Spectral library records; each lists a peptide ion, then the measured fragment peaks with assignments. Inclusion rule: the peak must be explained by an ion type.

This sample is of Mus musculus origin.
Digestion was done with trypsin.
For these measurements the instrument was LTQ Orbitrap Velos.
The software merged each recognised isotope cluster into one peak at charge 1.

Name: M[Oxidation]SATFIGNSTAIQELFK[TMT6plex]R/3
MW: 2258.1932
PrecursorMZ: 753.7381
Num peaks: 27
120.082 9 imm(F)
171.078 5 b2-CH4SO
175.120 4 y1
207.081 11 a2
217.067 3 b2-H2O
221.130 5 internal TF-CO
235.077 34 b2
242.116 7 b3-CH4SO
249.126 6 internal TF
288.104 5 b3-H2O
306.114 19 b3
343.162 2 b4-CH4SO
389.153 12 b4-H2O
407.163 8 b4
490.234 2 b5-CH4SO
536.223 10 b5-H2O
768.443 11 y11^2+
788.445 7 y12-NH3^2+
1049.641 8 y6
1334.808 5 y9
1421.837 8 y10
1592.908 100 y12
1705.992 54 y13
1853.063 40 y14
1954.108 35 y15
2025.150 11 y16
2112.192 4 y17
Confidence in the match: very strong, 99%

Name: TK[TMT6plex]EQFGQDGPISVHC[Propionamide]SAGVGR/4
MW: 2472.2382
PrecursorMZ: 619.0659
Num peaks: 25
101.071 11 imm(Q)
102.055 13 imm(E)
120.081 51 imm(F)
240.098 11 internal EQ-H2O
258.110 9 internal EQ
294.679 9 b3^2+
358.713 21 b4^2+
429.209 19 y8^2+
432.239 15 b5^2+
459.312 77 b2
522.256 13 y10^2+
546.300 8 y6
588.355 39 b3
716.413 61 b4
720.352 18 y7
777.379 13 y15^2+
857.411 29 y8
863.482 13 b5
870.903 14 y17-NH3^2+
1253.641 16 y12
1310.661 59 y13
1425.688 61 y14
1592.767 22 y16-H2O
1610.769 100 y16
1757.839 37 y17
Confidence in the match: very strong, 99%